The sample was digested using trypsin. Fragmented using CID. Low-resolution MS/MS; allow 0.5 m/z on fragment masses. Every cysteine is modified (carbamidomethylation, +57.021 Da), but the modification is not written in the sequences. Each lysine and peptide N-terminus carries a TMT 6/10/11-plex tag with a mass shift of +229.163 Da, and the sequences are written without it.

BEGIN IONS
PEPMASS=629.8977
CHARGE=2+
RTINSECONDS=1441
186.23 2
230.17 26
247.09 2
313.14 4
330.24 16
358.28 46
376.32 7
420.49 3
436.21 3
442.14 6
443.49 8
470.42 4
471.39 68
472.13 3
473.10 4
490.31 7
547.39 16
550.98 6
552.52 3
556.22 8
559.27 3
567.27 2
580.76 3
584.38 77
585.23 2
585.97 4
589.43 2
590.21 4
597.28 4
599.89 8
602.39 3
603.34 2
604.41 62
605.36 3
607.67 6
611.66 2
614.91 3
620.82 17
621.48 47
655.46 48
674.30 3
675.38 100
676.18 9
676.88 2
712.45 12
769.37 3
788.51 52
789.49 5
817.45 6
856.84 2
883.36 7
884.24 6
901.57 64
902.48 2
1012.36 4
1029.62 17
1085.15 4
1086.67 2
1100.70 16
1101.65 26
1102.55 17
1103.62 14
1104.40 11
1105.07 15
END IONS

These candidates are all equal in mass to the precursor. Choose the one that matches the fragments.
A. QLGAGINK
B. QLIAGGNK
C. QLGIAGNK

The answer is B. b and y ions with a match: 10 for A, 14 for B and 10 for C.

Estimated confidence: 0.99
Peak assignments: 675.38: y5 | 584.38: b3 | 471.39: b2 | 901.57: y7 | 604.41: y4 | 788.51: y6 | 655.46: b4 | 358.28: b1 | 620.82: precursor-H2O 2+ | 547.39: y3 | 330.24: a1 | 712.45: b5 | 676.18: y5 isotope | 443.49: a2 | 490.31: y2 | 376.32: y1 | 789.49: y6 isotope | 605.36: y4 isotope | 769.37: b6 | 902.48: y7 isotope | 585.23: b3 isotope